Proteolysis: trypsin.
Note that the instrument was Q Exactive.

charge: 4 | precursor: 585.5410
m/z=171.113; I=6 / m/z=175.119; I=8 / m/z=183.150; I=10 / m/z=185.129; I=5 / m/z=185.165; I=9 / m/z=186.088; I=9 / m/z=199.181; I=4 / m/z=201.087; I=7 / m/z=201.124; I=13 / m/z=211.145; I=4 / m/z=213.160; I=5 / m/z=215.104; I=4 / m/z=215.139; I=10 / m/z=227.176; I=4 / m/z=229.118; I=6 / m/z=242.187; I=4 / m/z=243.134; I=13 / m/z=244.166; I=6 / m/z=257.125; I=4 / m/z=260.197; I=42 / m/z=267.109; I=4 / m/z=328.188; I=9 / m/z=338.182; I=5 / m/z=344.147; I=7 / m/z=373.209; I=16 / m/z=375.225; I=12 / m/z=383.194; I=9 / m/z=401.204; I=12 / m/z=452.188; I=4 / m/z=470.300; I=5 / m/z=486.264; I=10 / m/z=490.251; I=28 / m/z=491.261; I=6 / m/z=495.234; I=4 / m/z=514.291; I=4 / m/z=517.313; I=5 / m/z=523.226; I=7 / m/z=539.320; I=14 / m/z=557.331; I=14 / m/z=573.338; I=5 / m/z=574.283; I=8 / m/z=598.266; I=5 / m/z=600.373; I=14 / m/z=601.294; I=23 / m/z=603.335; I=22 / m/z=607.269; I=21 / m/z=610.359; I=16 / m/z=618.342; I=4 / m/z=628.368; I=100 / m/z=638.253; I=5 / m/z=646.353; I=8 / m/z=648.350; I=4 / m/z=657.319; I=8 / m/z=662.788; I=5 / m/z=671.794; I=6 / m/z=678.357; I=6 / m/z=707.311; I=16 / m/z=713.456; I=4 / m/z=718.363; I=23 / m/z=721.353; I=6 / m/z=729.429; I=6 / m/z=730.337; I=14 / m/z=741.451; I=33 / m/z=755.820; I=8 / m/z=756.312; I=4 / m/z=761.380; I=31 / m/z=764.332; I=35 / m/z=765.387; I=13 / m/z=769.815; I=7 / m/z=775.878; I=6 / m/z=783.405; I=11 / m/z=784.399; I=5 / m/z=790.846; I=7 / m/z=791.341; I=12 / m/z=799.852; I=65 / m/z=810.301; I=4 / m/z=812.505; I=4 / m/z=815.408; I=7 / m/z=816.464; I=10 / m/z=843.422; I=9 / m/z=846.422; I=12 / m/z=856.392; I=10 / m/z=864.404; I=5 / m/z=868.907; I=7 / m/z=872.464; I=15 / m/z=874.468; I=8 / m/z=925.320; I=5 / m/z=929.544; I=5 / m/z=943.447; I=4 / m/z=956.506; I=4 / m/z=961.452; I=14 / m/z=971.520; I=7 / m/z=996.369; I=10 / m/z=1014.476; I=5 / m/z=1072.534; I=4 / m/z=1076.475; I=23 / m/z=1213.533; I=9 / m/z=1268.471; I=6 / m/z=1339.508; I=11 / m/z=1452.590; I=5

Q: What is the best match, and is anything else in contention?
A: KVLESAIANAEHN[Deamidated]DGADIDDLK
P(correct): 0.99

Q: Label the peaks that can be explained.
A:
| m/z | ion |
|---|---|
| 628.368 | b6 |
| 799.852 | y15^2 |
| 260.197 | y2 |
| 764.332 | y14^2 |
| 741.451 | b7 |
| 490.251 | y4 |
| 718.363 | y6 |
| 1076.475 | y10 |
| 603.335 | y5 |
| 607.269 | y11^2 |
| 610.359 | b6-H2O |
| 707.311 | y13^2 |
| 539.320 | b5-H2O |
| 557.331 | b5 |
| 961.452 | y9 |
| 600.373 | a6 |
| 243.134 | internal-LE |
| 201.124 | internal-DI-CO |
| 846.422 | y8 |
| 791.341 | y15-NH3^2 |
| 401.204 | internal-LESA |
| 375.225 | y3 |
| 215.139 | internal-LE-CO |
| 856.392 | y16^2 |
| 186.088 | internal-AN |
| 1213.533 | y11 |
| 185.165 | internal-VL-CO |
| 755.820 | y14-NH3^2 |
| 344.147 | internal-DID |
| 790.846 | y15-H2O^2 |
| 868.907 | b17^2 |
| 201.087 | internal-AE |
| 229.118 | internal-DI |
| 671.794 | y12^2 |
| 491.261 | y4+i |
| 775.878 | b15^2 |
| 470.300 | b4 |
| 598.266 | y11-H2O^2 |
| 185.129 | internal-AI |
| 662.788 | y12-H2O^2 |
| 213.160 | internal-VL |
| 257.125 | internal-ANA |
| 713.456 | a7 |
| 756.312 | y14-NH3^2+i |
| 242.187 | y2-H2O |
| 211.145 | b2-NH3 |
| 452.188 | internal-NAEH |
| 267.109 | internal-EH |
| 943.447 | y9-H2O |

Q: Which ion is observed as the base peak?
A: Assignment for m/z 628.368: b6, i.e. the first 6 residues (KVLESA), charge 1+.

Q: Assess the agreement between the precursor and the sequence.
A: Error in ppm: +2.6 (calculated m/z 585.5395).

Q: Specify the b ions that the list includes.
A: b4, b5, b6, b7, b15 and b17.